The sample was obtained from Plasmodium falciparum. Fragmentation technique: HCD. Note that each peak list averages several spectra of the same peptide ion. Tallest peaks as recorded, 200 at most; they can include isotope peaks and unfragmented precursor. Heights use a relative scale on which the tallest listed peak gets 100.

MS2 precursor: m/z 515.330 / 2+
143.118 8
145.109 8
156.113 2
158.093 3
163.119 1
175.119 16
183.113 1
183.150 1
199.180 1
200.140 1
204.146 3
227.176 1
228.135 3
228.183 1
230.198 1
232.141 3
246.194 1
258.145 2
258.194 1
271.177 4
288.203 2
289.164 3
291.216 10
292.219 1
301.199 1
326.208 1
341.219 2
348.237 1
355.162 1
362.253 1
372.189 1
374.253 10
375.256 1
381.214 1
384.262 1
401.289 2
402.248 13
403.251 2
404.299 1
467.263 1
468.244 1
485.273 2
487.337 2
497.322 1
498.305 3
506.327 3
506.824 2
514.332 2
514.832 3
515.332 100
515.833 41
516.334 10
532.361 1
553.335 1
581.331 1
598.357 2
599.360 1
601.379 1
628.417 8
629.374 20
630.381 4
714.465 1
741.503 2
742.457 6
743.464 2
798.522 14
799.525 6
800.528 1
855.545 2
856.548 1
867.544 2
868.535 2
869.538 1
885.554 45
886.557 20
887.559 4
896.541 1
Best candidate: [iTRAQ4plex]-SGLINIIR
Probability correct: 0.99
PTMs: an iTRAQ 4-plex tag on the N-terminus; Elemental formula: C43[13C]3H84N13[15N]O12; Calculated mass: 1028.6464 Da; Bond coverage: 6 of 7
Matched peaks: 515.332 (prec++); 515.833 (prec++ M+1); 629.374 (b(5)); 175.119 (y(1)); 798.522 (y(7)); 402.248 (b(3)); 516.334 (prec++ M+2); 374.253 (a(3)); 628.417 (y(5)); 145.109 (intact tag); 742.457 (b(6)); 799.525 (y(7) M+1); 630.381 (b(5) M+1); 271.177 (y(2)-NH3); 232.141 (b(1)); 228.135 (internal-IN); 204.146 (a(1)); 506.327 (prec-H2O++); 158.093 (y(1)-NH3); 498.305 (y(4)-NH3); 289.164 (b(2)); 506.824 (prec-H2O++ M+1); 288.203 (y(2)); 743.464 (b(6) M+1); 341.219 (internal-LIN); 741.503 (y(6)); 403.251 (b(3) M+1); 855.545 (b(7)); 401.289 (y(3)); 714.465 (a(6)); 200.140 (internal-IN-CO); 375.256 (a(3) M+1); 199.180 (internal-LI-CO); 601.379 (a(5)); 800.528 (y(7) M+2); 227.176 (internal-LI); 384.262 (y(3)-NH3); 856.548 (b(7) M+1); 497.322 (b(4)-H2O)